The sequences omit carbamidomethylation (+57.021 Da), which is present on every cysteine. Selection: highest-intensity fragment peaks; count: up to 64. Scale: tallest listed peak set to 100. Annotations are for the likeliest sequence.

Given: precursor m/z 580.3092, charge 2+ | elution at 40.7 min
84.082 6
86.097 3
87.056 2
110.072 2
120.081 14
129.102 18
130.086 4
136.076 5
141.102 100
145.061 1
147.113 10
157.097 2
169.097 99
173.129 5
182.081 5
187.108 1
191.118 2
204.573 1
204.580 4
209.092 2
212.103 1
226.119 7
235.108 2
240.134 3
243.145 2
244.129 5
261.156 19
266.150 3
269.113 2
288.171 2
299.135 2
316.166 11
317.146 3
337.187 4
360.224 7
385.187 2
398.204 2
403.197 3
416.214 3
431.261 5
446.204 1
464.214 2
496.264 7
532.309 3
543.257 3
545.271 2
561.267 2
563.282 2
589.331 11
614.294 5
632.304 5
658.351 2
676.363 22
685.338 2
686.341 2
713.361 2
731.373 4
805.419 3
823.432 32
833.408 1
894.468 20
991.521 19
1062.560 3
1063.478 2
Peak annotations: {"immonium K-NH3": 84.082, "immonium N": 87.056, "immonium F": 120.081, "y1-H2O": 129.102, "y1-NH3": 130.086, "a2": 141.102, "int SG": 145.061, "y1": 147.113, "b2": 169.097, "int FS": 235.108, "int APA": 240.134, "y2-H2O": 243.145, "y2-NH3": 244.129, "y2": 261.156, "b3": 266.150, "int PAF": 316.166, "int SGTA": 317.146, "b4": 337.187, "y3": 360.224, "int PAFS": 403.197, "y4": 431.261, "y10^2": 496.264, "y5": 532.309, "int PAFSGT": 561.267, "y6": 589.331, "y7-H2O": 658.351, "y7": 676.363, "y8-H2O": 805.419, "y8": 823.432, "y9": 894.468, "y10": 991.521, "y11": 1062.560}
Proposed peptide: PAPAFSGTAVNK
Conf.: near certain, 99%
Close rivals: none close
Molecular formula: C52H82N14O16
Intensity explained: 84%
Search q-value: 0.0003
Observed mass: 1158.604 Da
Stretches of unproven order: none

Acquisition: The sample was digested using trypsin. The instrument was Q Exactive.